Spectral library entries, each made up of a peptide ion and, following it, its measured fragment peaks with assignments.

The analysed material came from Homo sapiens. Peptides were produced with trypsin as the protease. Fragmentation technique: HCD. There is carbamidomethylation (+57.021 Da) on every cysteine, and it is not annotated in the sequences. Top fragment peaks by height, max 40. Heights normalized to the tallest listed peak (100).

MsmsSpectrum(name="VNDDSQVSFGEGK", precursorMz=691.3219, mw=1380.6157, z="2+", moz=[129.103,169.099,186.125,197.094,204.136,214.120,216.100,230.079,312.121,315.169,329.148,333.180,345.107,355.164,390.201,427.150,428.147,432.142,444.176,514.182,531.206,537.272,542.188,543.173,560.198,606.300,624.306,641.258,642.240,659.268,723.375,834.409,851.432,938.465,1053.493,1150.509,1168.521,1265.541,1282.567,1293.532], rel_int=[5,15,13,16,32,39,5,16,7,9,12,7,11,4,41,7,6,5,11,4,5,29,4,5,5,5,100,4,8,9,50,10,18,39,28,6,60,5,17,8], ion=["y1-H2O","","a2","b2-NH3","y2","b2","internal SQ","internal ND","b3-NH3","y3-H2O","b3","y3","internal NDD","","y4","b4-NH3","","internal NDDS","b4","b5-NH3","b5","y5","","","","","y6","b6-H2O","b6-NH3","b6","y7","y8-NH3","y8","y9","y10","y11-H2O","y11","y12-NH3","y12",""])
Conf.: confident, 99%